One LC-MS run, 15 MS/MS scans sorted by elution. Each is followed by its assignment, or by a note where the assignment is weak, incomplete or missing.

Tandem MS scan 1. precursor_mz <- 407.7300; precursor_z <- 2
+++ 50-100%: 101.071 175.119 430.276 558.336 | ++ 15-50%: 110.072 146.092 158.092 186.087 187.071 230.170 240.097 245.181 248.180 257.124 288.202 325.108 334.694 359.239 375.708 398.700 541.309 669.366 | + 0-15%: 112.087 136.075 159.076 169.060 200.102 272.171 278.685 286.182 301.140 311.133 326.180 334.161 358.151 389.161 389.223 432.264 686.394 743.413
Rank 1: AGQQAALR, 99%
Labelled peaks:
175.119: y1
288.202: y2
359.239: y3
430.276: y4
558.336: y5
686.394: y6
743.413: y7
257.124: b3
158.092: y1-NH3
541.309: y5-NH3
669.366: y6-NH3
240.097: b3-NH3
101.071: a2
186.087: internal GQ
200.102: internal QA
112.087: Imm-R-NH3

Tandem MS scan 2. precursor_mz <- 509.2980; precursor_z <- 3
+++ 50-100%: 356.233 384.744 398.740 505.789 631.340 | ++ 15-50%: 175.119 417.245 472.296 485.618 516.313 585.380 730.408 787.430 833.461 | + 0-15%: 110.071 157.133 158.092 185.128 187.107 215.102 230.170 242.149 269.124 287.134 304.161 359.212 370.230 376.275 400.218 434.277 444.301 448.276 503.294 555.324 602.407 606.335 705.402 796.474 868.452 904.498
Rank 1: (tmt)-ELGGLHILGTER isolated at M+2, 30%; else (tmt)-AAEPLIADDLLR, 15%
Another sequence also explains some of the peaks.
Labelled peaks, assuming the first:
175.119: y1
304.161: y2
359.212: b1
472.296: b2
158.092: y1-NH3
287.134: y2-NH3
444.301: a2
110.071: Imm-H
230.170: tag ion

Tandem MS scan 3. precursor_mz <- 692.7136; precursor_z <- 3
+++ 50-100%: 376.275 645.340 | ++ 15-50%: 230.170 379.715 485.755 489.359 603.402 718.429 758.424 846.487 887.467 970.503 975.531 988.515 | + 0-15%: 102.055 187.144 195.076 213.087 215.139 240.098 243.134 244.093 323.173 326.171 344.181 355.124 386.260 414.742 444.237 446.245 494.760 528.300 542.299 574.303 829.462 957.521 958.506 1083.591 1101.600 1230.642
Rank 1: (tmt)-TDQAIETLEQN(deam)NIK(tmt), 95%
Labelled peaks:
376.275: y1
489.359: y2
603.402: y3
718.429: y4
846.487: y5
975.531: y6
446.245: b2
574.303: b3
645.340: b4
758.424: b5
887.467: b6
988.515: b7
1101.600: b8
1230.642: b9
829.462: y5-NH3
957.521: y6-H2O
958.506: y6-NH3
970.503: b7-H2O
1083.591: b8-H2O
187.144: internal TL-CO
215.139: internal TL
243.134: internal IE
244.093: internal DQ
326.171: internal IET-H2O
344.181: internal IET
102.055: Imm-E
230.170: tag ion

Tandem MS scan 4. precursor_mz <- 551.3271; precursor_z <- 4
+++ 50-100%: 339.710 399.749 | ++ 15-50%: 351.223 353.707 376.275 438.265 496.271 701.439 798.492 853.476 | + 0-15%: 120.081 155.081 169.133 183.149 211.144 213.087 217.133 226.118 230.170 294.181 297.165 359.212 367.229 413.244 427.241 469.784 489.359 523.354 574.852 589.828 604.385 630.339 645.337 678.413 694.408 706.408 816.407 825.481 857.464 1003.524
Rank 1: (tmt)-NTGAGIGGPVPLPTNIHK(tmt) isolated at M+1, 80%
Labelled peaks:
376.275: y1
469.784: y6²⁺
351.223: y7³⁺
574.852: y8²⁺
630.339: b5
857.464: b8
230.170: tag ion

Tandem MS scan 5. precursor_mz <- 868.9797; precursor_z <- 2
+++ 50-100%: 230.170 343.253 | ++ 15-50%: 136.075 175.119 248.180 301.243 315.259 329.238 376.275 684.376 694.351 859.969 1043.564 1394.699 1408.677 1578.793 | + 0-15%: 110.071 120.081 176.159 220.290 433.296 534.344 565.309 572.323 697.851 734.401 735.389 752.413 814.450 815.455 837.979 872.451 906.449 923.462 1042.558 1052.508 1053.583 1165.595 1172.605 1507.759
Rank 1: (tmt)-LPEDTSIW(diox)GTK(tmt), 90%
Labelled peaks:
376.275: y1
534.344: y3
752.413: y4
1053.583: y7
1394.699: y10
697.851: y10²⁺
343.253: b1
684.376: b4
872.451: b6
734.401: y4-H2O
735.389: y4-NH3
315.259: a1
859.969: precursor-H2O²⁺
230.170: tag ion

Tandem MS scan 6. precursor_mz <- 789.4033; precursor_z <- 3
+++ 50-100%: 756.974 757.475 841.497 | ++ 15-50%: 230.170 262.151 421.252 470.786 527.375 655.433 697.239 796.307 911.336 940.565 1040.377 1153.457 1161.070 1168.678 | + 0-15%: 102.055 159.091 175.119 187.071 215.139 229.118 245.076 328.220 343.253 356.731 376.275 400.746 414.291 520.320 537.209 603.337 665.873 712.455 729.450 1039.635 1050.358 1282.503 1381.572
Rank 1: (tmt)-FAPIAAQSGC(cam)VVVDNSSAWR isolated at M+2, 25%; else (tmt)-FAPIAAQSGC(cam)VVVDN(deam)SSAWR isolated at M+1, 25%; else (tmt)-FAPIAAQ(deam)SGC(cam)VVVDNSSAWR isolated at M+1, 10%
Deamidation and a 13C precursor both add about 1 Da.
Labelled peaks, assuming the first:
175.119: y1
729.450: b5
159.091: Imm-W
230.170: tag ion

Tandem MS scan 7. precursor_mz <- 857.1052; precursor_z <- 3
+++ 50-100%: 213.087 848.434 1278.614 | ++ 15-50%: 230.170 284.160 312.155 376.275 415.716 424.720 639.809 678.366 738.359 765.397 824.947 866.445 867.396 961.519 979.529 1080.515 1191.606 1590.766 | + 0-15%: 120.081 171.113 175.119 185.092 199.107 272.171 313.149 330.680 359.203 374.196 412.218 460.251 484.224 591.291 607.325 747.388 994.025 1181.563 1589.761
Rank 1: (tmt)-EFTASTLPDVPTNVEFMTSPR isolated at M+1, 99%
Labelled peaks:
175.119: y1
272.171: y2
359.203: y3
460.251: y4
591.291: y5
738.359: y6
867.396: y7
1080.515: y9
1181.563: y10
1278.614: y11
639.809: y11²⁺
1589.761: y14
607.325: b3
678.366: b4
765.397: b5
866.445: b6
979.529: b7
1191.606: b9
747.388: b5-H2O
848.434: b6-H2O
961.519: b7-H2O
171.113: internal PT-CO
185.092: internal SP
199.107: internal PT
213.087: internal PD
312.155: internal PDV
313.149: internal PTN
412.218: internal VPTN
120.081: Imm-F
230.170: tag ion
1590.766: y14 iso1

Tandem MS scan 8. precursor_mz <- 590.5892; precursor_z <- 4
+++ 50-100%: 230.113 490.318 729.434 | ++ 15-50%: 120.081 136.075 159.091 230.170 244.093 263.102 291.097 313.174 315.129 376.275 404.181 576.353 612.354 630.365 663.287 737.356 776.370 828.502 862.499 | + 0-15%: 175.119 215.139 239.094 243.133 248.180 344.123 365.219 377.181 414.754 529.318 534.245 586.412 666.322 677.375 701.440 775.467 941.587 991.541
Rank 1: (tmt)-GIETVVIAN(deam)QIESWVNK(tmt), 70%; else (tmt)-GIETVVIANQ(deam)IESWVNK(tmt), 15%
Labelled peaks, assuming the first:
376.275: y1
490.318: y2
775.467: y4
862.499: y5
991.541: y6
529.318: b3
630.365: b4
729.434: b5
828.502: b6
941.587: b7
612.354: b4-H2O
701.440: a5
215.139: internal IE-CO
243.133: internal IE
244.093: internal N(deam)Q
315.129: internal AN(deam)Q
159.091: Imm-W
230.170: tag ion

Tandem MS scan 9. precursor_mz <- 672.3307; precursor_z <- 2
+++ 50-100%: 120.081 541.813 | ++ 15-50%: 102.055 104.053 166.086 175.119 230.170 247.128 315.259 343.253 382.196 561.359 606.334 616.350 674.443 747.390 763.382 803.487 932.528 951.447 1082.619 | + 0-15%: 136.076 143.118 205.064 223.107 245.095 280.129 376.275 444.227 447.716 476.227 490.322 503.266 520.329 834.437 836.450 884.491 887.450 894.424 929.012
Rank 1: (tmt)-GDTIM(ox)MGIGGF, 90%; else (tmt)-GDTIMM(ox)GIGGF, 10%
Positional isomers that this scan does not fully resolve.
Labelled peaks, assuming the first:
166.086: y1
223.107: y2
280.129: y3
503.266: b3
616.350: b4
763.382: b5
894.424: b6
951.447: b7
887.450: b7-CH4SO
104.053: Imm-M
120.081: Imm-F
230.170: tag ion

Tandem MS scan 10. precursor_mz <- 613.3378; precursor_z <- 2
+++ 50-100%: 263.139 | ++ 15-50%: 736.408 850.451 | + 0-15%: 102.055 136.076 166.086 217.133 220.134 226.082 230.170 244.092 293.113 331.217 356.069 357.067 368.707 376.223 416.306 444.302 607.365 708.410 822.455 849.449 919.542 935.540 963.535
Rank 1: (tmt)-TIYENLPF, 99%
Labelled peaks:
166.086: y1
263.139: y2
376.223: y3
331.217: b1
444.302: b2
607.365: b3
736.408: b4
850.451: b5
963.535: b6
416.306: a2
708.410: a4
822.455: a5
935.540: a6
226.082: internal EN-H2O
244.092: internal EN
293.113: internal YE
102.055: Imm-E
136.076: Imm-Y
230.170: tag ion

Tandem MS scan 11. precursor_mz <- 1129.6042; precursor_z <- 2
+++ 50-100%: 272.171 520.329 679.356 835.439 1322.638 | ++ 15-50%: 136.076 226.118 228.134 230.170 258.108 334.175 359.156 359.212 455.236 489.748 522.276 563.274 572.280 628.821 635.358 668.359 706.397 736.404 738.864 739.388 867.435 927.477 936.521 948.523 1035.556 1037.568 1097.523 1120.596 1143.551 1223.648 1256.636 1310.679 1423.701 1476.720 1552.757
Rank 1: (tmt)-EYLAEISWTSLTN(deam)SGK(tmt), 95%
Labelled peaks:
520.329: y3
736.404: y5
936.521: y7
1037.568: y8
1223.648: y9
1310.679: y10
359.212: b1
522.276: b2
635.358: b3
706.397: b4
835.439: b5
948.523: b6
1035.556: b7
1120.596: precursor-H2O²⁺
136.076: Imm-Y
230.170: tag ion

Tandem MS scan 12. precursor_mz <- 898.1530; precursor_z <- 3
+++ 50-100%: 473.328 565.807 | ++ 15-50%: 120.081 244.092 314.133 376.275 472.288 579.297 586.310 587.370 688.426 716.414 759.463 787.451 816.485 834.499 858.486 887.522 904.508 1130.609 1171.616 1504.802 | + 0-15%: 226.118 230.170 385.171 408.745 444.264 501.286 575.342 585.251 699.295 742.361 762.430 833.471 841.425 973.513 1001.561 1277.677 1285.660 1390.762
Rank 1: (tmt)-MLTLAGANEFLNP(ox)TDAAENPK(tmt) isolated at M+1, 90%
Labelled peaks:
376.275: y1
473.328: y2
587.370: y3
716.414: y4
787.451: y5
858.486: y6
973.513: y7
575.342: b3
688.426: b4
759.463: b5
816.485: b6
887.522: b7
1001.561: b8
1130.609: b9
1277.677: b10
1390.762: b11
1504.802: b12
244.092: internal NE
120.081: Imm-F
230.170: tag ion

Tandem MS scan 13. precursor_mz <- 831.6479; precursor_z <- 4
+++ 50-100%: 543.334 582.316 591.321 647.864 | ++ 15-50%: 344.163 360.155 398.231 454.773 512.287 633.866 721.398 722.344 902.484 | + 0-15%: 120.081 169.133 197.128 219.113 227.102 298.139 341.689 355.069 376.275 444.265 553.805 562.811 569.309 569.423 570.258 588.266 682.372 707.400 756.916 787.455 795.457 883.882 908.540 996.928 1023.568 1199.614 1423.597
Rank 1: (tmt)-DVVPFDLDSLPEPVM(ox)PGESTDDPASYER isolated at M+1, 85%
Labelled peaks:
722.344: y6
1423.597: y13
883.882: y16²⁺
996.928: y18²⁺
444.265: b2
543.334: b3
787.455: b5
902.484: b6
1199.614: b9-H2O
344.163: internal PVM(ox)
360.155: internal PFD
570.258: internal PEPVM(ox)
588.266: internal PFDLD
120.081: Imm-F

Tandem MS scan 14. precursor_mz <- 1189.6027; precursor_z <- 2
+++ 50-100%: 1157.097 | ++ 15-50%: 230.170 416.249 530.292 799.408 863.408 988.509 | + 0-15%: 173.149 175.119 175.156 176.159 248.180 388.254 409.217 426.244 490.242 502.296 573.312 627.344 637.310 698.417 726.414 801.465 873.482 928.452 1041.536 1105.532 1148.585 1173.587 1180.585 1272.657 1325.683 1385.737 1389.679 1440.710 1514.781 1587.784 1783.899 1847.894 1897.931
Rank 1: (tmt)-WNPVFDNAVLEPEFPM(ox)AR isolated at M+1, 98%
Labelled peaks:
175.119: y1
490.242: y4
637.310: y5
863.408: y7
1105.532: y9
1389.679: y12
1847.894: y16
416.249: b1
530.292: b2
627.344: b3
726.414: b4
873.482: b5
988.509: b6
1173.587: b8
1272.657: b9
1385.737: b10
1514.781: b11
426.244: y4-CH4SO
573.312: y5-CH4SO
799.408: y7-CH4SO
928.452: y8-CH4SO
1041.536: y9-CH4SO
1325.683: y12-CH4SO
1440.710: y13-CH4SO
1587.784: y14-CH4SO
1783.899: y16-CH4SO
1897.931: y17-CH4SO
388.254: a1
502.296: a2
698.417: a4
1157.097: precursor-CH4SO²⁺
1180.585: precursor-NH3²⁺
230.170: tag ion

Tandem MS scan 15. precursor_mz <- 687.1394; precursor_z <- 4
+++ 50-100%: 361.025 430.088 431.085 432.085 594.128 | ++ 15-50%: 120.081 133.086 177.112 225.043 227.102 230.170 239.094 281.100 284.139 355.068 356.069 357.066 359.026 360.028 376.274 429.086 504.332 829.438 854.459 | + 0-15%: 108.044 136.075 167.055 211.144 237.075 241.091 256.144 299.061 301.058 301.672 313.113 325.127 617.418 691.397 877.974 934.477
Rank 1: (tmt)-INWADPEINK(tmt)DPEFLQK(tmt) isolated at M+1, 65%
Labelled peaks:
376.274: y1
504.332: y2
617.418: y3
829.438: b5
877.974: b11²⁺
120.081: Imm-F
230.170: tag ion

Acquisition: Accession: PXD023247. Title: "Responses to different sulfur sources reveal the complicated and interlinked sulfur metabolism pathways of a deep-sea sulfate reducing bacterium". The sample material stems from Oceanidesulfovibrio marinus. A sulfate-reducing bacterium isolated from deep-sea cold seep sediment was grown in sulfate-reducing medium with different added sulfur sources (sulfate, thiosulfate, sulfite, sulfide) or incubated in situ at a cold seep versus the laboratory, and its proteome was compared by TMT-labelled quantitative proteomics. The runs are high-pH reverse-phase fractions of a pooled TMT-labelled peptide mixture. Recorded for this sample: run type: fraction series; strain: CS1; material: cells. Proteolysis: trypsin. Acquisition: HCD on Q Exactive Plus.